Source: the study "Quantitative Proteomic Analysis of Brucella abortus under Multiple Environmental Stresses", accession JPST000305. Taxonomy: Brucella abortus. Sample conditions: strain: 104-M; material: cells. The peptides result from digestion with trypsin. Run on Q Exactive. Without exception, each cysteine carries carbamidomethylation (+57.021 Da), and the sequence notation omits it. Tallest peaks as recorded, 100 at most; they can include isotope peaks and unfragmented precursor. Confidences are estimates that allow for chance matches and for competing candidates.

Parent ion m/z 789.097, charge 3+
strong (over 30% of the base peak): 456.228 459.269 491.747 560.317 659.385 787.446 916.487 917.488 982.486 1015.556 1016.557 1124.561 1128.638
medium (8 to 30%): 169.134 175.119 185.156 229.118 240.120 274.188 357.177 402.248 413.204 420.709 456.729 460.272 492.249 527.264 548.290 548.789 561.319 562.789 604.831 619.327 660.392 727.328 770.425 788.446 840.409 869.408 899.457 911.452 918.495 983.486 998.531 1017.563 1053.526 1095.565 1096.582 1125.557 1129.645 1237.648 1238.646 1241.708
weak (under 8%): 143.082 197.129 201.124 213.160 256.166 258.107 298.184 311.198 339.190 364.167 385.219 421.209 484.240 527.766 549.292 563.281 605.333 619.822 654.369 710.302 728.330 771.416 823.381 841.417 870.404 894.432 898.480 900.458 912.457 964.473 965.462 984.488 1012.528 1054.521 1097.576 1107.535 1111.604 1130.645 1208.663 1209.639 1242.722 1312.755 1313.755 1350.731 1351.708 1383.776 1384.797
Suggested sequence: AAPVTDANEIAALLVEQVTGQVR
Estimated probability: 99%
Molecular formula: C102H173N29O35; Bonds covered: 15 of 22; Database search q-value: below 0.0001; Observed mass: 2364.269 Da
Ions assigned: 175.119: y1 +R, 274.188: y2 +V, 402.248: y3 +Q, 459.269: y4 +G, 560.317: y5 +T, 659.385: y6 +V, 787.446: y7 +Q, 916.487: y8 +E, 1015.556: y9 +V, 1128.638: y10 +L, 1312.755: y12 +AL, 143.082: b2 +AA, 869.408: b9, 982.486: b10 +I, 1053.526: b11 +A, 1124.561: b12 +A, 1237.648: b13 +L, 1350.731: b14 +L, 385.219: y3-NH3, 770.425: y7-NH3, 898.480: y8-H2O, 899.457: y8-NH3, 998.531: y9-NH3, 1111.604: y10-NH3, 964.473: b10-H2O, 965.462: b10-NH3, 1107.535: b12-NH3, 169.134: int PV-CO, 197.129: int PV, 201.124: int VT, 213.160: int LV, 229.118: int VE, 256.166: int IAA, 258.107: int EQ, 357.177: int NEI, 413.204: int PVTD, 484.240: int PVTDA, 460.272: y4 isotope, 561.319: y5 isotope, 660.392: y6 isotope, 788.446: y7 isotope, 870.404: b9 isotope, 900.458: y8-NH3 isotope, 917.488: y8 isotope, 918.495: y8 2nd isotope, 983.486: b10 isotope, 984.488: b10 2nd isotope, 1016.557: y9 isotope, 1017.563: y9 2nd isotope, 1054.521: b11 isotope, 1125.557: b12 isotope, 1129.645: y10 isotope, 1130.645: y10 2nd isotope, 1238.646: b13 isotope, 1313.755: y12 isotope